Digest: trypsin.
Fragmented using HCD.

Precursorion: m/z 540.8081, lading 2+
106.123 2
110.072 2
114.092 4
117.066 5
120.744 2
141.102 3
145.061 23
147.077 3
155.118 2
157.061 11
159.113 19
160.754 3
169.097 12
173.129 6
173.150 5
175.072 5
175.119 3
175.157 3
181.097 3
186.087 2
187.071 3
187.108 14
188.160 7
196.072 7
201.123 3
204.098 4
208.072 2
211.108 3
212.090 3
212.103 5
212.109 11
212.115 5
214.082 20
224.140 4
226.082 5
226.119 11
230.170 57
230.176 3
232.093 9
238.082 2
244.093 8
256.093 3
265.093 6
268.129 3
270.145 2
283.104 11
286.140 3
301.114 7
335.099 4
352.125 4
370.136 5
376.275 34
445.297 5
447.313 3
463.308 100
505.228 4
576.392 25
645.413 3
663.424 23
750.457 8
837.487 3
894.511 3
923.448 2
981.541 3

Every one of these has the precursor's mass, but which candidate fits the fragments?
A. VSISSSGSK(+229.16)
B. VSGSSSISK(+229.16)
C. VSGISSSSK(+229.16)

Candidate B, VSGSSSISK(+229.16).

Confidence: firm, 99%
Peaks accounted for:
- SG-CO internal, 117.066
- SG internal, 145.061
- SS-CO internal, 147.077
- SS-H2O internal, 157.061
- a2, 159.113
- b2-H2O, 169.097
- SI-CO internal, 173.129
- SS internal, 175.072
- b2, 187.108
- SI internal, 201.123
- SGS-H2O internal, 214.082
- b3-H2O, 226.119
- whole tag, 230.170
- SGS internal, 232.093
- y1, 376.275
- y2-H2O, 445.297
- y2, 463.308
- b6, 505.228
- y3, 576.392
- y4-H2O, 645.413
- y4, 663.424
- y5, 750.457
- y6, 837.487
- y7, 894.511
- y8, 981.541